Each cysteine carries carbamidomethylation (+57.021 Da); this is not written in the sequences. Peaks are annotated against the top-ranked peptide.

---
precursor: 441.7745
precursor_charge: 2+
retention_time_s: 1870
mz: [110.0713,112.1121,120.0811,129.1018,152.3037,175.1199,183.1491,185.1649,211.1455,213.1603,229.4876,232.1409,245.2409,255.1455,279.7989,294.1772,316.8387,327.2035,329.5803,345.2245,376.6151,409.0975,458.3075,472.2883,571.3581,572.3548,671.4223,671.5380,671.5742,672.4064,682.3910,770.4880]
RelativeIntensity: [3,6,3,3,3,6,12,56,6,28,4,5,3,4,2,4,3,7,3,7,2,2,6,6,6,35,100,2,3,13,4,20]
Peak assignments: nothing assigned
Likeliest peptide: unidentified
Observed mass: 881.534 Da

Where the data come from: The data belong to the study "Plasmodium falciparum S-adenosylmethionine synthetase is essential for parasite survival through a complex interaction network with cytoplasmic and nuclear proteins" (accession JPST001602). Experimental condition: organism: Plasmodium falciparum; strain: NF54; extract: streptavidin pull-down of biotinylated proteins; method: nanoLC-MS/MS Orbitrap Exploris 480 DDA positive mode. The enzyme used for digestion was trypsin. The spectra were recorded with HCD fragmentation.